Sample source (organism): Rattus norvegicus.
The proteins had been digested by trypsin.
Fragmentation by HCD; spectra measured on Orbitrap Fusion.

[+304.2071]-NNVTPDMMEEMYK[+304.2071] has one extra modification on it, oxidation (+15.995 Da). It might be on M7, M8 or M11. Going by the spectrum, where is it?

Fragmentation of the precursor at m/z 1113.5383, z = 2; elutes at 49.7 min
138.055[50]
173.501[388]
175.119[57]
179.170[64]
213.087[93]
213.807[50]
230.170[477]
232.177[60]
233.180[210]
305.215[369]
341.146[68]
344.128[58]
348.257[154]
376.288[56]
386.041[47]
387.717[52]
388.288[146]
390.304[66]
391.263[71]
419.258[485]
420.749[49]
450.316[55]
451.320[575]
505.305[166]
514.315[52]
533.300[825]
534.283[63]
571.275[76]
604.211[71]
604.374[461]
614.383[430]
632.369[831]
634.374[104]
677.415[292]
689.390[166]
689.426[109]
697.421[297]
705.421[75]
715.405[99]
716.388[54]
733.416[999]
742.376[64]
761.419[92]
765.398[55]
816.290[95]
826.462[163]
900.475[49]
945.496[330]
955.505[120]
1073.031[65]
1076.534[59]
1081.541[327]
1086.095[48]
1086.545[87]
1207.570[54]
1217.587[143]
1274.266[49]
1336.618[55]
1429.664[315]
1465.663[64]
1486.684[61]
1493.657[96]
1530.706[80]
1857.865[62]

The assignment to M11 agrees with y3 at 761.419, b9 at 1336.618 and b10 at 1465.663, while the assignment to M8 does not. Modification at M11 explains y3 at 761.419, b7 at 1076.534 and b10 at 1465.663; modification at M7 does not. M11 is the modified position, so the peptide reads [+304.2071]-NNVTPDMMEEM[+15.9949]YK[+304.2071].

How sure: very high, 99%
Identified fragments: 733.416 b4, 632.369 b3, 533.300 b2, 451.320 y1, 419.258 b1, 604.374 a3, 614.383 y2, 305.215 cleaved tag, 945.496 b6, 1081.541 p-CH4SO++, 1429.664 y9-CH4SO, 697.421 y3-CH4SO, 505.305 a2, 826.462 y4-CH4SO, 1217.587 y7-CH4SO, 955.505 y5-CH4SO, 715.405 b4-H2O, 1493.657 y9, 213.087 int. PD, 761.419 y3, 1086.545 y6-CH4SO, 1530.706 y10-CH4SO, 705.421 a4, 604.211 int. PDMME, 391.263 a1, 1465.663 b10, 1076.534 b7, 344.128 int. PDM, 1336.618 b9, 716.388 b4-NH3, 1207.570 b8